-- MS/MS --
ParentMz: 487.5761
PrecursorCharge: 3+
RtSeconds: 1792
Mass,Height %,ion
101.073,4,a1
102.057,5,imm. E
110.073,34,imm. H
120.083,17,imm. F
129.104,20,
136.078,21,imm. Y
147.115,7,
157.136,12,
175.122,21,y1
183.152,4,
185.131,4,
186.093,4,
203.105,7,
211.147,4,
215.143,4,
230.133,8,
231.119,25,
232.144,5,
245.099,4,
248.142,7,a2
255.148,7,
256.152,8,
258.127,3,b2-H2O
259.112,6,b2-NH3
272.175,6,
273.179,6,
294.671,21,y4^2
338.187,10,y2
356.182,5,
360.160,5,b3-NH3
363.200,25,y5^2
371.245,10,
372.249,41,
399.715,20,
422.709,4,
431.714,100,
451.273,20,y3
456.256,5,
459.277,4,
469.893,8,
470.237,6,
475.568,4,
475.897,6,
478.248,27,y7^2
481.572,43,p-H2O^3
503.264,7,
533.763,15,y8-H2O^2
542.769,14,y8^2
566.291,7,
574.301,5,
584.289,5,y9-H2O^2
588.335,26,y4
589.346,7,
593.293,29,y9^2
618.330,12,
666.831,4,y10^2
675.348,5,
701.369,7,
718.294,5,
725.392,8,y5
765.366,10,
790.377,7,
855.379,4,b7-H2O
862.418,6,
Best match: QFTETEHHLYR
Probability: 0.99
Modified residues: none | Elemental formula: C65H93N19O20 | Calculated mass: 1459.6844 Da | Error: +15.1 ppm | Explained intensity: 47% | Backbone bonds with an ion: 9 of 10 | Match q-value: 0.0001

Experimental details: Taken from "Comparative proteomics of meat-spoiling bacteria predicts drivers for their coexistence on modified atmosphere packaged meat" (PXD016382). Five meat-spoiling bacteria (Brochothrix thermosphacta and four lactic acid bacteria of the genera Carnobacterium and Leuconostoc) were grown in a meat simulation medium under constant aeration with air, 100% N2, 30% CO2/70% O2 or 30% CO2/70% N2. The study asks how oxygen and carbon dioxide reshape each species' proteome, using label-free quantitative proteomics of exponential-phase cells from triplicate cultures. Conditions of this sample: material: bacterial cells; medium: meat simulation medium; time: exponential growth phase. Digested with trypsin. Instrument and fragmentation method: Q Exactive HF-X, HCD.